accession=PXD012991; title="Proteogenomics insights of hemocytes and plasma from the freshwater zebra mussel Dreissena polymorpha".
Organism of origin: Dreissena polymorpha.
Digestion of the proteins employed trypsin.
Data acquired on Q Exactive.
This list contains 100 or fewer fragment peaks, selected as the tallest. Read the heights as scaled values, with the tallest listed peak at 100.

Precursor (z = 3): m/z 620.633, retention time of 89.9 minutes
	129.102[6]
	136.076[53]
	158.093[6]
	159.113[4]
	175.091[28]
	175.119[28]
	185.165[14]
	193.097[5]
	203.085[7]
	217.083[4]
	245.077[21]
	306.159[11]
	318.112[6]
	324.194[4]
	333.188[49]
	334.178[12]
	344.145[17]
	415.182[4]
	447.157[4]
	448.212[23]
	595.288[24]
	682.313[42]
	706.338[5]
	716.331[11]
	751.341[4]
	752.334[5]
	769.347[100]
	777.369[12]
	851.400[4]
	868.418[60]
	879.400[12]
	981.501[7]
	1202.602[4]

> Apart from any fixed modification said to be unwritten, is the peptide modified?
Negative.

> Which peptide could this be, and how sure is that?
AMDEVLGYIVSSFDSAR
How sure: 99%

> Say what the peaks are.
imm(Y) at 136.076 | y1-NH3 at 158.093 | a2 at 175.091 | y1 at 175.119 | b2 at 203.085 | internal-DE-CO at 217.083 | internal-DE at 245.077 | b3 at 318.112 | y3 at 333.188 | internal-LGY at 334.178 | internal-DEV at 344.145 | b4 at 447.157 | y4 at 448.212 | y5 at 595.288 | y6 at 682.313 | b7 at 716.331 | y7-H2O at 751.341 | y7-NH3 at 752.334 | y7 at 769.347 | y8-NH3 at 851.400 | y8 at 868.418 | b8 at 879.400 | y9 at 981.501

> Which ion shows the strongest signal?
The ion y7 accounts for m/z 769.347: the last 7 residues (SSFDSAR), charge 1+.

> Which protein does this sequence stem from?
Ectonucleotide pyrophosphatase/phosphodiesterase family member 5 (DPMN_032503, A0A9D4RKB4), residues 200 to 216.